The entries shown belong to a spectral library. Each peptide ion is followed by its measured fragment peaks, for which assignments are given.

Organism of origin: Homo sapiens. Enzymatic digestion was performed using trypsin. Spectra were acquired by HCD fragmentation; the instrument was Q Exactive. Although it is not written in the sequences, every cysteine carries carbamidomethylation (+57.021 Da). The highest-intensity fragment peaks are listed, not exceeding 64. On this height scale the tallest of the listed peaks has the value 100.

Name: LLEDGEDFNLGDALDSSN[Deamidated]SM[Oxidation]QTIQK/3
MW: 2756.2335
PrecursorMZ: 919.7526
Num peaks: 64
120.081 42 F immonium
129.102 31 y(1)-H2O
130.086 35 y(1)-NH3
147.113 46 y(1)
157.134 13
175.071 12 int. SS
199.180 100 a(2)
203.065 11 int. DS
227.175 83 b(2)
229.118 29 int. LD
240.134 14
243.134 14 int. LE
244.092 31 int. GDA
250.988 13
257.161 55 y(2)-H2O
258.144 61 y(2)-NH3
272.087 12
275.172 66 y(2)
286.139 39 int. LGD
294.952 16
300.155 17 int. DAL
302.099 27 int. EDG
356.219 13 b(3)
357.176 13 int. LGDA
377.147 12 int. DFN
388.254 32 y(3)
400.184 13 int. NLGD
415.181 15 int. LEDG
472.207 26
489.300 57 y(4)
501.180 28
528.158 11
528.261 12 b(5)
572.220 54
600.336 11 y(5)-NH3
606.200 11
617.364 14 y(5)
643.258 41
657.310 14 b(6)
716.278 10
754.323 14 b(7)-H2O
764.393 15 y(6)
769.276 11
770.277 12
772.335 14 b(7)
777.388 14
787.441 16
851.428 46 y(7)
868.324 13
885.314 15
902.464 12
966.459 69 y(8)
984.382 11
1016.437 17 b(9)-NH3
1033.451 55 b(9)
1053.491 27 y(9)
1076.504 14
1140.516 56 y(10)
1146.510 12 b(10)
1191.550 38 y(11)-CH4SO
1255.538 74 y(11)
1318.571 16 b(12)
1389.627 15 b(13)
2683.121 15
Assignment confidence: 0.99